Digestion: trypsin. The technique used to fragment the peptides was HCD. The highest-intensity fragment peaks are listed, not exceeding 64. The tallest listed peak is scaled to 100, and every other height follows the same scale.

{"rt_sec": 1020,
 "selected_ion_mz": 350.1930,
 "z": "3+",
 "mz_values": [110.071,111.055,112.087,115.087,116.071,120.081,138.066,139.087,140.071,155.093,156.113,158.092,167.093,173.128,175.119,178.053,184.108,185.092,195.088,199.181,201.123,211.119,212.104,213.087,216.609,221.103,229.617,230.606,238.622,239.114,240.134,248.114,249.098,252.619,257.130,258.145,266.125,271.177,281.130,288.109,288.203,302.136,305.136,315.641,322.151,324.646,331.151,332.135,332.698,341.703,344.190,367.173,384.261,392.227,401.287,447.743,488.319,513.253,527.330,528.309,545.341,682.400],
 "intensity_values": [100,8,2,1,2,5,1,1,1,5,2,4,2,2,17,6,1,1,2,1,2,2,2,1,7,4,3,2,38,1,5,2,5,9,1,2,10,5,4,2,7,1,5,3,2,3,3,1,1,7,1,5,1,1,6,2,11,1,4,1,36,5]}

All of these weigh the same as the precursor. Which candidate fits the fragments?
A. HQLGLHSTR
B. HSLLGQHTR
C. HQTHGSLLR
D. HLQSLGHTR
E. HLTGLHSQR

Candidate C. How many b and y ions match? 3 for A, 1 for B, 13 for C, 1 for D and 1 for E.

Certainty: 99%
Fragment ions:
immonium H: 110.071
y(5): 545.341
y(1): 175.119
y(4): 488.319
b(2): 266.125
b(4)²⁺: 252.619
y(6)²⁺: 341.703
y(2): 288.203
y(3): 401.287
y(2)-NH3: 271.177
b(3): 367.173
GSL-H2O internal: 240.134
y(6): 682.400
b(2)-NH3: 249.098
y(1)-NH3: 158.092
TH-H2O internal: 221.103
y(5)-H2O: 527.330
b(5)²⁺: 281.130
b(6)²⁺: 324.646
b(6)-H2O²⁺: 315.641
SL-CO internal: 173.128
HG internal: 195.088
GSL internal: 258.145
immonium R-NH3: 112.087
y(8)-NH3²⁺: 447.743
HG-CO internal: 167.093
b(2)-H2O: 248.114
TH-CO internal: 211.119
SL internal: 201.123
precursor-H2O³⁺: 344.190
TH internal: 239.114
y(6)-H2O²⁺: 332.698
y(5)-NH3: 528.309
y(3)-NH3: 384.261
y(7)²⁺: 392.227